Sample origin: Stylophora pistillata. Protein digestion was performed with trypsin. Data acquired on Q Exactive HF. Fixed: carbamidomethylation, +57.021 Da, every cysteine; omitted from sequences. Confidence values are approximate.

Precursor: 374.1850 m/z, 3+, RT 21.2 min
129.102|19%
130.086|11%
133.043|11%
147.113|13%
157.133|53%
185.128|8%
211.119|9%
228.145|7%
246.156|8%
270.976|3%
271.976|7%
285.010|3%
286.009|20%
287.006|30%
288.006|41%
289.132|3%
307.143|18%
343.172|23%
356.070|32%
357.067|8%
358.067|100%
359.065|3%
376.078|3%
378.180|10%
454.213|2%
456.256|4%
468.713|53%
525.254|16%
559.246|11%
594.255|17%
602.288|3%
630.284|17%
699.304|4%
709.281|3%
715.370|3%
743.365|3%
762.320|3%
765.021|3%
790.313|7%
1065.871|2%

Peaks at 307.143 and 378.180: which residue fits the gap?
The residue mass of alanine (A) is 71.037, which matches the gap of 71.037.

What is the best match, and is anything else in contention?
ALARN[+0.9840]SEACK
ID confidence: 0.99
Runners-up: none in contention

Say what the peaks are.
129.102 (y1-H2O) | 130.086 (y1-NH3) | 133.043 (imm C(cam)) | 147.113 (y1) | 157.133 (a2) | 185.128 (b2) | 289.132 (y2-H2O) | 307.143 (y2) | 343.172 (ARN[+0.9840] internal) | 378.180 (y3) | 456.256 (LARN[+0.9840] internal) | 468.713 (y8++) | 525.254 (y9++) | 594.255 (y5) | 709.281 (y6) | 715.370 (a7) | 743.365 (b7)

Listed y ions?
y1, y2, y3, y5, y6, y8 and y9.

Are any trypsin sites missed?
Yes; the enzyme missed 1, after R4.